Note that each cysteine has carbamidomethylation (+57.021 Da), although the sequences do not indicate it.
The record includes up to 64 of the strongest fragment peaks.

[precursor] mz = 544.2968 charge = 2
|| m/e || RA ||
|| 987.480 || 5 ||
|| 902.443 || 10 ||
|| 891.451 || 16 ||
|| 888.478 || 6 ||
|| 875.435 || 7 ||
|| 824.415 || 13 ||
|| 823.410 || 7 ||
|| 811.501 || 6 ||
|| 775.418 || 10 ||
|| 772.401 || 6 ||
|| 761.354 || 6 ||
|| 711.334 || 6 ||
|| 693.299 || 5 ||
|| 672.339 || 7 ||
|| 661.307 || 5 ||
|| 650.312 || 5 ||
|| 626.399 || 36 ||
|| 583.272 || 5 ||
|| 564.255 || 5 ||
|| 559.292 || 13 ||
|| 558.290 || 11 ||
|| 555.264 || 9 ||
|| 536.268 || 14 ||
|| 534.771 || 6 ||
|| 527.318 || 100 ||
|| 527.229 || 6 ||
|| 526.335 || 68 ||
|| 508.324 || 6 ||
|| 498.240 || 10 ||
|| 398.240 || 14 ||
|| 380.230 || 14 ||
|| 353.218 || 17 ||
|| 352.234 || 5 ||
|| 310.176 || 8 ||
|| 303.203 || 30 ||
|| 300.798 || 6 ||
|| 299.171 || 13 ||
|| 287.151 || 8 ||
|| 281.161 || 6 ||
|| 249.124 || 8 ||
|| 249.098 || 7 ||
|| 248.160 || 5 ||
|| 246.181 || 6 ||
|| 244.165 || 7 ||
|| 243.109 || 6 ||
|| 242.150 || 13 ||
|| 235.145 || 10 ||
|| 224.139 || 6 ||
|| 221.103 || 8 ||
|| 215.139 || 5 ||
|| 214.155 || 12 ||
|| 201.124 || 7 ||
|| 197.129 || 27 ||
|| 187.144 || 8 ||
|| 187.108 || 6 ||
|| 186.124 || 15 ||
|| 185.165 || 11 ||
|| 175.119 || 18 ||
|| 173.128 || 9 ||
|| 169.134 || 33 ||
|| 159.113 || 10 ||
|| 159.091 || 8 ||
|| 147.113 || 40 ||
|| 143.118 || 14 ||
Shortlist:
- PVIQNPEYK | 0.90
Modifications: none | Calculated monoisotopic mass: 1086.5710 Da | Mass error: +7.4 ppm | Intensity explained: 18% | Cleavages seen: 5 of 8 | Precursor neutral mass: 1086.579 Da
What each peak is:
* 147.113 = y1+
* 169.134 = a2+
* 197.129 = b2+
* 310.176 = y2+
* 536.268 = y4+
* 650.312 = y5+
* 761.354 = y6-NH3+
* 891.451 = y7+

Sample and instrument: Species of origin: Rattus norvegicus. Liver homogenized in sodium deoxycholate buffer, reduced/alkylated (TCEP, chloroacetamide), trypsin digested, SDB-RPS StageTip cleanup; nanoLC C18 120 min gradient, Q Exactive HF-X DDA top20 HCD positive mode; MaxQuant LFQ. Conditions of this sample: strain: Sprague-Dawley; material: liver; treatment: none (standard diet alone); dose: 0 mg/kg body weight; medium: standard diet; time: 12 weeks. Proteins were cut into peptides with trypsin. The technique used to fragment the peptides was HCD.